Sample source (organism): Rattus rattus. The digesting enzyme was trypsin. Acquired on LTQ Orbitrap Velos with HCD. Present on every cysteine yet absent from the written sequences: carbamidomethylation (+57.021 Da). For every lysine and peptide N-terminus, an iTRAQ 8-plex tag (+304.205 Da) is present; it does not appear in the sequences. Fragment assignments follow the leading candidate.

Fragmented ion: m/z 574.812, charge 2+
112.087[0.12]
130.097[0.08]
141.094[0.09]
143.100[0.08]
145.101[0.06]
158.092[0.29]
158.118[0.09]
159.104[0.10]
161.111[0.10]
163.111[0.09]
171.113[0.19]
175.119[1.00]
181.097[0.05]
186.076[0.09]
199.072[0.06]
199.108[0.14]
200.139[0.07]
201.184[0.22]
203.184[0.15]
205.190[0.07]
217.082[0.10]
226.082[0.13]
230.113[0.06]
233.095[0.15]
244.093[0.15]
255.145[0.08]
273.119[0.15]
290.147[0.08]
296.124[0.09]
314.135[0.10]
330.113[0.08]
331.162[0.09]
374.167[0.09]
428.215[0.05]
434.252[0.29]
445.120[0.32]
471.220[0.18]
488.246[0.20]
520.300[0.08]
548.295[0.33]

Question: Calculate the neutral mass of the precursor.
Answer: Using (m/z − 1.00728) × 2, the mass is 1147.609 Da.

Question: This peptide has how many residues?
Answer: Its length is 7 residues.

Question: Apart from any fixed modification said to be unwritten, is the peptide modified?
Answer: Nope.

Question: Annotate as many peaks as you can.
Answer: y1 +R 175.119, y2 +D 290.147, y4 +PT 488.246, b1 +E 434.252, b2 +N 548.295, y1-NH3 158.092, y2-NH3 273.119, y3-NH3 374.167, y4-NH3 471.220, a2 520.300, int. PT-CO 171.113, int. PT-H2O 181.097, int. TD-H2O 199.072, int. PT 199.108, int. TD 217.082, int. PTD-H2O 296.124, int. PTD 314.135, R-NH3 immonium 112.087

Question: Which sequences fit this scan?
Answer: ENIPTDR [99%]

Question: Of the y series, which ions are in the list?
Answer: y1, y2 and y4.

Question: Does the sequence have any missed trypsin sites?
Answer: Zero.